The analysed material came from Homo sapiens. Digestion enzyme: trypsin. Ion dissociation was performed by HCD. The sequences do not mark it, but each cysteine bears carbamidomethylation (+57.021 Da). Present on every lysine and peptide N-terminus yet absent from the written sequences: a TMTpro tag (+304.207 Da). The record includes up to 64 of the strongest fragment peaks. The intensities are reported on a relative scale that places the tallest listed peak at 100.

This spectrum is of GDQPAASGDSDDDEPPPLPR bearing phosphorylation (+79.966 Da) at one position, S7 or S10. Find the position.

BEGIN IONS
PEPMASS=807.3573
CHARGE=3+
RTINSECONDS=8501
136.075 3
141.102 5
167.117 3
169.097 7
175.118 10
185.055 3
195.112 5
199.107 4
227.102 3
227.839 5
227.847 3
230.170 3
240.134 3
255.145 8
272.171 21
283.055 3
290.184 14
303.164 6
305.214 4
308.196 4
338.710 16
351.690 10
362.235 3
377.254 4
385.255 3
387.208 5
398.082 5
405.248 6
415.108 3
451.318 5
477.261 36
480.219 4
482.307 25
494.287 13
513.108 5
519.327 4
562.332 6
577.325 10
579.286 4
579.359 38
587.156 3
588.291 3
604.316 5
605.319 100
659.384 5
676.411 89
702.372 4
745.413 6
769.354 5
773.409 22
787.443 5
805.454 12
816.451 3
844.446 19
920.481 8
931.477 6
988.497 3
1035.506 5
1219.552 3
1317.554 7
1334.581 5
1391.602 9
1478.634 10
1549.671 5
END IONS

S10 is the site: GDQPAASGDS[Phospho]DDDEPPPLPR. Ion(s) b7 at 931.477 and b8 at 988.497: match for S10, no match for S7.

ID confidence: 0.99
Fragment ions: 141.102 is internal PA-CO | 167.117 is internal PP-CO | 169.097 is internal PA | 175.118 is y1 | 195.112 is internal PP | 199.107 is internal EP-CO | 227.102 is internal EP | 240.134 is internal PAA | 255.145 is y2-NH3 | 272.171 is y2 | 290.184 is y5++ | 305.214 is tag ion | 308.196 is internal PPL | 338.710 is y6++ | 362.235 is b1 | 385.255 is y3 | 405.248 is internal PPPL | 477.261 is b2 | 482.307 is y4 | 562.332 is y5-NH3 | 577.325 is a3 | 579.359 is y5 | 588.291 is b3-NH3 | 605.319 is b3 | 659.384 is y6-NH3 | 676.411 is y6 | 702.372 is b4 | 745.413 is a5 | 773.409 is b5 | 787.443 is y7-H2O | 805.454 is y7 | 816.451 is a6 | 844.446 is b6 | 920.481 is y8 | 931.477 is b7 | 988.497 is b8 | 1035.506 is y9 | 1219.552 is y11-H3PO4 | 1334.581 is y12-H3PO4 | 1391.602 is y13-H3PO4 | 1478.634 is y14-H3PO4 | 1549.671 is y15-H3PO4